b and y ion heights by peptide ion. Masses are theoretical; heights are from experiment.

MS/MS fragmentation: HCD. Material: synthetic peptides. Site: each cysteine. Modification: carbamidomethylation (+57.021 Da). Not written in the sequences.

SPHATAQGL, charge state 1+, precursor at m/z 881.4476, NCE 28
322.151 / 14 [b3+]
393.188 / 21 [b4+]
494.236 / 13 [b5+]
565.273 / 22 [b6+]
693.331 / 26 [b7+]
697.363 / 100 [y7+]
750.353 / 7 [b8+]

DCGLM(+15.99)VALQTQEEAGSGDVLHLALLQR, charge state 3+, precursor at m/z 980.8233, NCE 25
175.119 / 13 [y1+]
276.065 / 13 [b2+]
303.178 / 5 [y2+]
333.086 / 34 [b3+]
416.262 / 8 [y3+]
425.767 / 4 [y7++]
446.170 / 22 [b4+]
529.346 / 5 [y4+]
593.206 / 37 [b5+]
600.383 / 8 [y5+]
692.274 / 32 [b6+]
713.467 / 5 [y6+]
763.311 / 25 [b7+]
789.934 / 10 [y15++]
850.526 / 9 [y7+]
854.455 / 13 [y16++]
876.395 / 15 [b8+]
918.484 / 12 [y17++]
969.008 / 57 [y18++]
1004.454 / 9 [b9+]
1033.037 / 56 [y19++]
1089.579 / 69 [y20++]
1105.502 / 8 [b10+]
1125.098 / 100 [y21++]
1174.632 / 50 [y22++]
1206.562 / 11 [b23++]
1248.150 / 45 [y23++]
1333.203 / 17 [y25++]

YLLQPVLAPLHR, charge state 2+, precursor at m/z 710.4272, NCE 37
175.119 / 12 [y1+]
277.155 / 53 [b2+]
312.178 / 3 [y2+]
390.239 / 6 [b3+]
425.262 / 1 [y3+]
451.782 / 2 [y8++]
518.297 / 1 [b4+]
522.315 / 20 [y4+]
593.352 / 12 [y5+]
706.436 / 16 [y6+]
805.504 / 8 [y7+]
902.557 / 100 [y8+]
1030.616 / 8 [y9+]
1108.677 / 1 [b10+]
1143.700 / 6 [y10+]

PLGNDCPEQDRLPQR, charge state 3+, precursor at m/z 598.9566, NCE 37
175.119 / 19 [y1+]
211.144 / 15 [b2+]
268.166 / 4 [b3+]
335.211 / 11 [y5++]
400.230 / 16 [y3+]
456.754 / 7 [y7++]
513.314 / 6 [y4+]
569.802 / 25 [y9++]
649.817 / 60 [y10++]
669.415 / 11 [y5+]
707.331 / 11 [y11++]
764.352 / 10 [y12++]
792.863 / 100 [y13++]
849.405 / 54 [y14++]

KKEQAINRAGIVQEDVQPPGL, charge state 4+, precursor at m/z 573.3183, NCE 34
129.102 / 18 [b2++]
132.102 / 7 [y1+]
189.123 / 4 [y2+]
257.197 / 3 [b2+]
286.176 / 39 [y3+]
349.713 / 1 [b6++]
366.212 / 1 [b10+++]
383.229 / 100 [y4+]
386.240 / 1 [b3+]
403.907 / 1 [b11+++]
436.930 / 2 [b12+++]
479.616 / 4 [b13+++]
484.785 / 1 [b8++]
511.287 / 1 [y5+]
514.298 / 1 [b4+]
520.304 / 1 [b9++]
522.630 / 2 [b14+++]
548.815 / 5 [b10++]
560.972 / 10 [b15+++]
585.336 / 2 [b5+]
605.357 / 27 [b11++]
654.891 / 31 [b12++]
698.420 / 1 [b6+]
718.920 / 17 [b13++]
725.383 / 1 [y7+]
783.442 / 7 [b14++]
812.462 / 1 [b7+]
840.955 / 45 [b15++]
890.489 / 10 [b16++]
954.518 / 4 [b17++]
968.564 / 1 [b8+]
1209.706 / 1 [b11+]
1308.775 / 1 [b12+]

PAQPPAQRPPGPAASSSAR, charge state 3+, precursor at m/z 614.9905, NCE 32
169.097 / 10 [b2+]
175.119 / 2 [y1+]
297.156 / 22 [b3+]
394.208 / 4 [b4+]
499.257 / 2 [y11++]
577.307 / 2 [y12++]
641.337 / 2 [y13++]
676.855 / 3 [y14++]
725.381 / 31 [y15++]
773.908 / 100 [y16++]
837.937 / 5 [y17++]
873.456 / 7 [y18++]
997.506 / 2 [y11+]

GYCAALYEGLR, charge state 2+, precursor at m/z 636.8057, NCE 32
175.119 / 12 [y1+]
221.092 / 17 [b2+]
288.203 / 2 [y2+]
345.224 / 26 [y3+]
381.123 / 31 [b3+]
452.160 / 7 [b4+]
474.267 / 22 [y4+]
523.197 / 9 [b5+]
526.763 / 6 [y9++]
608.295 / 3 [y10++]
636.281 / 3 [b6+]
637.330 / 92 [y5+]
750.414 / 72 [y6+]
821.452 / 100 [y7+]
892.489 / 85 [y8+]
1052.519 / 42 [y9+]

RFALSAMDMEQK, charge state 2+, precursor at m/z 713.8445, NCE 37
147.113 / 16 [y1+]
275.171 / 7 [y2+]
375.214 / 4 [b3+]
488.298 / 6 [b4+]
535.254 / 4 [y4+]
575.330 / 6 [b5+]
646.367 / 19 [b6+]
777.408 / 8 [b7+]
892.435 / 100 [b8+]
1023.475 / 11 [b9+]
1152.518 / 22 [b10+]
1280.576 / 4 [b11+]

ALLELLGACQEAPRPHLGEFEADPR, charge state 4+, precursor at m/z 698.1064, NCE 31
175.119 / 3 [y1+]
185.128 / 13 [b2+]
272.172 / 100 [y2+]
298.213 / 7 [b3+]
427.255 / 9 [b4+]
458.236 / 1 [y4+]
540.339 / 6 [b5+]
587.278 / 1 [y5+]
653.423 / 1 [b6+]
670.315 / 2 [y17+++]
693.994 / 1 [y18+++]
710.445 / 1 [b7+]
712.357 / 1 [y12++]
713.001 / 3 [y19+++]
734.347 / 1 [y6+]
750.696 / 3 [y20+++]
760.884 / 3 [y13++]
788.390 / 2 [y21+++]
796.402 / 3 [y14++]
831.404 / 1 [y22+++]
860.924 / 2 [y15++]
869.099 / 1 [y23+++]
920.411 / 1 [y8+]
924.953 / 3 [y16++]
1004.968 / 2 [y17++]
1033.495 / 1 [y9+]
1040.487 / 1 [y18++]
1068.998 / 4 [y19++]
1125.540 / 1 [y20++]

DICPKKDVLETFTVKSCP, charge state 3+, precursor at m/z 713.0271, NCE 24
116.071 / 100 [y1+]
229.118 / 34 [b2+]
276.101 / 21 [y2+]
491.228 / 20 [y4+]
590.297 / 32 [y5+]
599.810 / 26 [b10++]
650.334 / 42 [b11++]
691.344 / 56 [y6+]
723.869 / 41 [b12++]
838.413 / 44 [y7+]
874.966 / 29 [y15++]
939.460 / 50 [y8+]
954.982 / 30 [y16++]
1011.505 / 56 [b17++]
1011.524 / 56 [y17++]
1068.503 / 21 [y9+]

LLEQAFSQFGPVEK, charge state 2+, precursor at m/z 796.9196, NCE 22
147.113 / 34 [y1+]
227.175 / 48 [b2+]
276.155 / 28 [y2+]
356.218 / 30 [b3+]
472.277 / 34 [y4+]
484.277 / 16 [b4+]
529.298 / 37 [y5+]
555.314 / 42 [b5+]
676.366 / 46 [y6+]
683.836 / 32 [y12++]
702.382 / 44 [b6+]
804.425 / 35 [y7+]
891.457 / 69 [y8+]
1038.526 / 100 [y9+]
1064.541 / 25 [b9+]
1109.563 / 48 [y10+]
1237.621 / 31 [y11+]

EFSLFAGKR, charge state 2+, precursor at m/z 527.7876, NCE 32
175.119 / 15 [y1+]
216.140 / 1 [y4++]
277.118 / 14 [b2+]
289.674 / 12 [y5++]
303.214 / 3 [y2+]
346.216 / 9 [y6++]
360.235 / 27 [y3+]
364.150 / 11 [b3+]
389.732 / 22 [y7++]
431.272 / 56 [y4+]
463.266 / 13 [y8++]
477.234 / 2 [b4+]
578.341 / 100 [y5+]
624.303 / 1 [b5+]
691.425 / 26 [y6+]
695.340 / 1 [b6+]
778.457 / 76 [y7+]
880.456 / 1 [b8+]
925.525 / 3 [y8+]

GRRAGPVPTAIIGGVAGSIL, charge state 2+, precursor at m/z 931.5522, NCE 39
132.102 / 13 [y1+]
245.186 / 21 [y2+]
370.231 / 16 [b3+]
389.239 / 6 [y4+]
441.268 / 5 [b4+]
482.278 / 79 [b10++]
538.820 / 60 [b11++]
595.362 / 27 [b12++]
623.873 / 24 [b13++]
652.383 / 100 [b14++]
694.411 / 15 [b7+]
701.917 / 26 [b15++]
737.436 / 17 [b16++]
765.947 / 27 [b17++]
786.472 / 20 [y9+]
809.463 / 34 [b18++]
866.005 / 7 [b19++]
963.548 / 14 [b10+]
1076.632 / 8 [b11+]
1303.759 / 8 [b14+]